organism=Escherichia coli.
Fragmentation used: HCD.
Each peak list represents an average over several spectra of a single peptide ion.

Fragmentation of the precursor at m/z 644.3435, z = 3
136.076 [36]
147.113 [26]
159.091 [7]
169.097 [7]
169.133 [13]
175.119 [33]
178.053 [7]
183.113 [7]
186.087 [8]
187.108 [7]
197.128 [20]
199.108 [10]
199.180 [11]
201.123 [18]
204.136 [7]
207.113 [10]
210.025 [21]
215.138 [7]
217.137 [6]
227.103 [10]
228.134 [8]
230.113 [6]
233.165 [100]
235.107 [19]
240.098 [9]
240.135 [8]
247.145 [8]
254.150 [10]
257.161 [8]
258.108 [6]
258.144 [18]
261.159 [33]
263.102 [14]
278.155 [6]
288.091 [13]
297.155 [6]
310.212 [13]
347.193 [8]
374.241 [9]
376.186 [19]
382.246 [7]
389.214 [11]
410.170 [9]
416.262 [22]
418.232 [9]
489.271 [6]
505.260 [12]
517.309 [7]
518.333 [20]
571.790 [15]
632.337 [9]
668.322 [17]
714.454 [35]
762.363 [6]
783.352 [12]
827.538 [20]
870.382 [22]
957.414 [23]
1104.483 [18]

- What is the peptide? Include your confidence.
  KILYPVIFSSDYSAAEK, probability 99%

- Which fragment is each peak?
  [(147.113, "y1+"), (347.193, "y3+"), (418.232, "y4+"), (505.260, "y5+"), (668.322, "y6+"), (783.352, "y7+"), (870.382, "y8+"), (957.414, "y9+"), (1104.483, "y10+"), (518.333, "b4+"), (714.454, "b6+"), (827.538, "b7+"), (258.144, "y2-H2O+"), (169.133, "b3-H2O++"), (230.113, "internal SAA"), (310.212, "internal PVI"), (136.076, "immonium Y")]

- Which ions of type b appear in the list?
  b4, b6 and b7.

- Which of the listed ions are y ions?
  y1, y3, y4, y5, y6, y7, y8, y9 and y10.

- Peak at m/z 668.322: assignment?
  That's y6+ at m/z 668.322, in other words the last 6 residues (YSAAEK), charge 1+.

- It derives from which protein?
  Diguanylate cyclase DosC (dosC, P0AA89), residues 117 to 133.